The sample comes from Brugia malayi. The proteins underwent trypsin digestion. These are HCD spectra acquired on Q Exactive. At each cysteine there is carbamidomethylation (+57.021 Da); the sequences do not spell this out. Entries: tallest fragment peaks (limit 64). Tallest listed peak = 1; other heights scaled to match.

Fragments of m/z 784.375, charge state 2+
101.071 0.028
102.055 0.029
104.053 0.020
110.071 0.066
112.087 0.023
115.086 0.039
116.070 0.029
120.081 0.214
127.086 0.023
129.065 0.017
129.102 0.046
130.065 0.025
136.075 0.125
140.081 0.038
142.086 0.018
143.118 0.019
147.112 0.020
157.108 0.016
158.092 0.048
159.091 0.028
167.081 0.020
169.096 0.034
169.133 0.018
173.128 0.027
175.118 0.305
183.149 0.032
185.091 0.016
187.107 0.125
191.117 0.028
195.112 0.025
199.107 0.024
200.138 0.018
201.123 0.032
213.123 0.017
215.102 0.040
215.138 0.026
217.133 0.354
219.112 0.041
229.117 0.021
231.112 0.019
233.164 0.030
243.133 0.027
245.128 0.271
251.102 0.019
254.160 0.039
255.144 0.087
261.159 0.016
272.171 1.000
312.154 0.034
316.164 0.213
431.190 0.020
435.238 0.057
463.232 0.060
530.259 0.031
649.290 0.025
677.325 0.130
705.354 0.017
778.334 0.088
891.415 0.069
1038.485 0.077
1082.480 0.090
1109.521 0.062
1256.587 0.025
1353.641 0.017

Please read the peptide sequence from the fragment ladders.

The precursor sits at m/z 784.375 with charge 2+, so the neutral mass is 1566.735 Da.

y-ion series, C-terminus onward, starting at 19.018 (water plus a proton):
y1 175.118: +156.100 = R
y2 272.171: +97.053 = P
y 649.290: +377.119 = residues not identified by this step
y 778.334: +129.044 = E
y 891.415: +113.081 = L/I
y 1038.485: +147.070 = F
y 1109.521: +71.036 = A
y 1256.587: +147.066 = F
y 1353.641: +97.054 = P
Remaining mass between the last y ion and MH+: 214.10 = possibly D + V

b series, N-terminal end first, starting from the mass of a proton (1.007):
b2 215.102: +214.095 = possibly D + V
b3 312.154: +97.052 = P
b5 530.259: +218.105 = possibly A + F
b6 677.325: +147.066 = F

Together the steps give [214.095]PFAFLE[377.119]PR, with each open stretch written as its mass. Read L as L or I.

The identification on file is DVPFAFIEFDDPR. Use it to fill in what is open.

214.095 = DV (calculated 214.095)
377.119 = FDD (calculated 377.122)
Calculated mass 1566.735 Da; observed 1566.735 Da.

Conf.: confident
Fragment ions:
102.055,immonium E
112.087,immonium R-NH3
120.081,immonium F
157.108,y1-H2O
158.092,y1-NH3
175.118,y1
187.107,a2
191.117,internal FA-CO
215.102,b2
215.138,internal IE-CO
217.133,internal PF-CO
219.112,internal FA
233.164,internal FI-CO
243.133,internal IE
245.128,internal PF
254.160,y2-H2O
255.144,y2-NH3
261.159,internal FI
272.171,y2
312.154,b3
316.164,internal PFA
463.232,internal PFAF
530.259,b5
649.290,y5
677.325,b6
705.354,internal PFAFIE
778.334,y6
891.415,y7
1038.485,y8
1109.521,y9
1256.587,y10
1353.641,y11